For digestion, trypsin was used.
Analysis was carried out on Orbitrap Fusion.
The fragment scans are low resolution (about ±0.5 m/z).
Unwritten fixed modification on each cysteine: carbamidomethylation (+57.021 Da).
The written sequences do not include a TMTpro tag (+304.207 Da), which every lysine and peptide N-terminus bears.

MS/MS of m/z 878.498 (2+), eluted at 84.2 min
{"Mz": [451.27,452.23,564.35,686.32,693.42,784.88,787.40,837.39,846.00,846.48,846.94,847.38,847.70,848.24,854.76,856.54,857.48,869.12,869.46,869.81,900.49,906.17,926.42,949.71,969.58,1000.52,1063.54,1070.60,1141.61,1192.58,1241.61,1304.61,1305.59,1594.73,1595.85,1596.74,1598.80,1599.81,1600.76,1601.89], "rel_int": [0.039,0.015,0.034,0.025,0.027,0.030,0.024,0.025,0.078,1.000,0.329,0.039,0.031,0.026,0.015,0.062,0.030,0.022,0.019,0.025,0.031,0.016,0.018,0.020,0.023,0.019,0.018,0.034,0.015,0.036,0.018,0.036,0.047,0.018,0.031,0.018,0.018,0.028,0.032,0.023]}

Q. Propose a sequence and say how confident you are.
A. M[Oxidation]YATIYELK
How sure: secure

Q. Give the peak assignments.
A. {"451.27": "y1", "564.35": "y2", "693.42": "y3", "856.54": "y4", "969.58": "y5", "1070.60": "y6", "1304.61": "y8", "686.32": "b3", "787.40": "b4", "900.49": "b5", "1063.54": "b6", "1192.58": "b7", "1305.59": "b8", "857.48": "y4 13C"}

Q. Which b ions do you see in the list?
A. b3, b4, b5, b6, b7 and b8.